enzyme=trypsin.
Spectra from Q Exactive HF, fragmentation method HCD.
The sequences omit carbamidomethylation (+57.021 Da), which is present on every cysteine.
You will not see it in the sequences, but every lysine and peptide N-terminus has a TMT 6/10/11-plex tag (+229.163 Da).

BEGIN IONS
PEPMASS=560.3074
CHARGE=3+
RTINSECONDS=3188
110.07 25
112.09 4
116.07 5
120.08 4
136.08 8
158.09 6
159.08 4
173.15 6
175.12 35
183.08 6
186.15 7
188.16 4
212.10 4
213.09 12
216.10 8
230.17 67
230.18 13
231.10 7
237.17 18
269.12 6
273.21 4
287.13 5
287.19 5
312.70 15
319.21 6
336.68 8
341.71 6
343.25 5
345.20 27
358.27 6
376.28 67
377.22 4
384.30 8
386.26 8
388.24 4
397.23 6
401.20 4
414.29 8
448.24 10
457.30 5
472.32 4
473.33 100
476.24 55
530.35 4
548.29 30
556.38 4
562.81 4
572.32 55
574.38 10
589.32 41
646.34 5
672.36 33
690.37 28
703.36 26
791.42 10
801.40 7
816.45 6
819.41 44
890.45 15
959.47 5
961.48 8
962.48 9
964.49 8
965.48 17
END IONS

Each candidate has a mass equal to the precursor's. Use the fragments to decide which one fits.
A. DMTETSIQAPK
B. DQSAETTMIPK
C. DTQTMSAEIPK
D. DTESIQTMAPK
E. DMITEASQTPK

The peptide is DMITEASQTPK (E).

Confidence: 99%
Matched peaks: 159.08 is int AS; 213.09 is int TE-H2O; 216.10 is int SQ; 230.17 is tag ion; 231.10 is int TE; 237.17 is y2(2+); 269.12 is int ASQ-H2O; 287.13 is int ASQ; 345.20 is b1; 358.27 is y1-H2O; 376.28 is y1; 448.24 is a2; 473.33 is y2; 476.24 is b2; 574.38 is y3; 589.32 is b3; 672.36 is b4-H2O; 690.37 is b4; 791.42 is a5; 801.40 is b5-H2O; 819.41 is b5; 890.45 is b6; 959.47 is b7-H2O